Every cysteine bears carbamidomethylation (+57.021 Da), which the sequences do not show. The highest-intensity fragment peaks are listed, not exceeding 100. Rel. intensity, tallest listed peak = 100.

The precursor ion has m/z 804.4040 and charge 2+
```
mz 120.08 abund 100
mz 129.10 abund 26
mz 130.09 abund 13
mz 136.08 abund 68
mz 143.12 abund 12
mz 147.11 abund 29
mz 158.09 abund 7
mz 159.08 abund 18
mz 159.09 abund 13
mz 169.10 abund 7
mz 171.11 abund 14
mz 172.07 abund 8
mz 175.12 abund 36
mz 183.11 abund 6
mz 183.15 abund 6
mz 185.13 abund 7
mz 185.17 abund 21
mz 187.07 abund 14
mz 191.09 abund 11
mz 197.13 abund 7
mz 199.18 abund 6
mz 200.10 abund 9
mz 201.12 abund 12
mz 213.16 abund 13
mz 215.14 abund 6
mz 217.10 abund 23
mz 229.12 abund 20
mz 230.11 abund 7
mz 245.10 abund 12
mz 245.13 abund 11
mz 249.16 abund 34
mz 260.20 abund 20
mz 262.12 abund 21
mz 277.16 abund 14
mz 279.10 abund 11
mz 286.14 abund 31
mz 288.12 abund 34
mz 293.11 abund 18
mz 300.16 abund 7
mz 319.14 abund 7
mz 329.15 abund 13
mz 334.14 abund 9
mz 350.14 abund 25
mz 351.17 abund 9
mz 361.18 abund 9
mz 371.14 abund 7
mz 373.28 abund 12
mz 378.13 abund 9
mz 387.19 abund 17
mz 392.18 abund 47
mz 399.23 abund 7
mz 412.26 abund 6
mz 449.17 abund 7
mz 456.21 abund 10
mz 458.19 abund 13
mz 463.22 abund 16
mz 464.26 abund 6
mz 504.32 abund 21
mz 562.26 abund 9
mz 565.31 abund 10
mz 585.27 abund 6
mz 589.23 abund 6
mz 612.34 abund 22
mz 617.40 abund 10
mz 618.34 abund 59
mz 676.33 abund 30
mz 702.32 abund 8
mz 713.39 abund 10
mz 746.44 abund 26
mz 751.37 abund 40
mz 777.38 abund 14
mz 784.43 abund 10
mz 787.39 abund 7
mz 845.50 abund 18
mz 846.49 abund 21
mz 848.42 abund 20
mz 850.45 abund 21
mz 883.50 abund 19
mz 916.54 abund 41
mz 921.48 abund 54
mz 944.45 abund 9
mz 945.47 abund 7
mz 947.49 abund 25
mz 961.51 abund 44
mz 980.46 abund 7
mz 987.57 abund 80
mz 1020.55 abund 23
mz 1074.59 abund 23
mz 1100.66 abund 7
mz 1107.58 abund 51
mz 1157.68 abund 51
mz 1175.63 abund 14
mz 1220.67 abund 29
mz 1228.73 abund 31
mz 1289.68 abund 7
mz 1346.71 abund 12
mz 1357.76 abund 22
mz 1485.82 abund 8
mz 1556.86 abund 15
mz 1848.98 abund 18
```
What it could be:
1. LDFDAVVATPDLM[Oxidation]GK, very high
PTMs: oxidation on M13
Molecular formula: C71H114N16O24S
Theoretical neutral mass: 1606.7913 Da
Mass error: +1.4 ppm
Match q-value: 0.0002
Source protein: Large ribosomal subunit protein uL1 (rplA, A0ABY3Z420)
Residues: 108-122
Organism: Streptomyces rimosus
Order not shown by the fragments: L1-D2, F3-A5, P10-D11, M13-G14
Matched peaks:
  147.11 y1 +K
  351.17 y3 +M[Oxidation]G
  464.26 y4 +L
  676.33 y6 +PD
  777.38 y7 +T
  848.42 y8 +A
  947.49 y9 +V
  229.12 b2 +LD
  562.26 b5 +FDA
  129.10 y1-H2O
  130.09 y1-NH3
  334.14 y3-NH3
  713.39 y7-CH4SO
  883.50 y9-CH4SO
  201.12 a2
  120.08 imm. F

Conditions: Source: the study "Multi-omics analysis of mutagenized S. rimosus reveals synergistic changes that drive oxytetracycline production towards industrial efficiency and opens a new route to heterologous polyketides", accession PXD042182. This one is from Streptomyces rimosus subsp. rimosus. Digestion protease: trypsin. Data were collected on Q Exactive HF. Note that fragments of known charge are reported as if singly charged.